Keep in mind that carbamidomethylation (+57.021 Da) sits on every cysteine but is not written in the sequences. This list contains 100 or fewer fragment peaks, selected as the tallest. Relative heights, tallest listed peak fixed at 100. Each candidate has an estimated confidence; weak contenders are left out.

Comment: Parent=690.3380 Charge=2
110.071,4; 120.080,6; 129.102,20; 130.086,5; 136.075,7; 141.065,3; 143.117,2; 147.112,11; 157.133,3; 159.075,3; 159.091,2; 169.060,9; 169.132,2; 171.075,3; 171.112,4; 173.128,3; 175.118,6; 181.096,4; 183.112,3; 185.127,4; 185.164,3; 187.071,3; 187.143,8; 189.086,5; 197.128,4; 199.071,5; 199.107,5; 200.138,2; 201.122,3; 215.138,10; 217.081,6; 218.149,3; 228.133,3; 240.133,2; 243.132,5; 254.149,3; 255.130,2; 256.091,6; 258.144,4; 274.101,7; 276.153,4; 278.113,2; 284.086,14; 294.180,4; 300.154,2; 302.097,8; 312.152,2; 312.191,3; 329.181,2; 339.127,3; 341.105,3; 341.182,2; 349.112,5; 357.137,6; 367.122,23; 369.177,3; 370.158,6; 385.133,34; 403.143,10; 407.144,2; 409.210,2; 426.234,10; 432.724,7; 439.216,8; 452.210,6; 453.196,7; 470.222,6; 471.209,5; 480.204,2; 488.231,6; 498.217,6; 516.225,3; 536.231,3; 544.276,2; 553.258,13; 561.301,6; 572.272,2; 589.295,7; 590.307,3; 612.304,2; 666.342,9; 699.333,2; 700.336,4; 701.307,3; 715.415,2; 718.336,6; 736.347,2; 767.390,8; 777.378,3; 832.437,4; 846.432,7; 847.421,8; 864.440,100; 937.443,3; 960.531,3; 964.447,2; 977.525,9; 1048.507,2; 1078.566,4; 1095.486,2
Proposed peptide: EGDTLPTLNYEK
P(correct): 99%
Elemental formula: C60H94N14O23 | Mass error: -0.1 ppm | Matched intensity: 68% | Cleavages seen: 10 of 11 | Order not fixed by the main ion series: E1-G2
Explained peaks:
y1 +K 147.112
y2 +E 276.153
y3 +Y 439.216
y4 +N 553.258
y5 +L 666.342
y6 +T 767.390
y7 +P 864.440
y7 2+ 432.724
y8 +L 977.525
y9 +T 1078.566
b2 +EG 187.071
b3 +D 302.097
b4 +T 403.143
b5 +L 516.225
y1-H2O 129.102
y1-NH3 130.086
y2-H2O 258.144
y4-NH3 536.231
y7-H2O 846.432
y7-NH3 847.421
b2-H2O 169.060
b3-H2O 284.086
b4-H2O 385.133
b5-H2O 498.217
a2 159.075
a3 274.101
a5 488.231
internal-PT-CO 171.112
internal-PT-H2O 181.096
internal-TL-CO 187.143
internal-DT-CO 189.086
internal-TL-H2O 197.128
internal-DT-H2O 199.071
internal-PT 199.107
internal-LN-CO 200.138
internal-TL 215.138
internal-DT 217.081
internal-LN 228.133
internal-NY 278.113
internal-TLP-H2O 294.180
internal-TLP 312.191
internal-TLN 329.181
internal-PTLN 426.234
internal-PTLNY 589.295
internal-PTLNYE 718.336
Y immonium 136.075

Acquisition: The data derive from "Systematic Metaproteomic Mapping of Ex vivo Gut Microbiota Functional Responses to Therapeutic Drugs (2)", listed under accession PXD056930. Sample conditions: organism: human gut metagenome; material: feces (ex vivo cultured gut microbiota). Protein cleavage by trypsin. Instrument: Orbitrap Exploris 480 (fragmentation by HCD).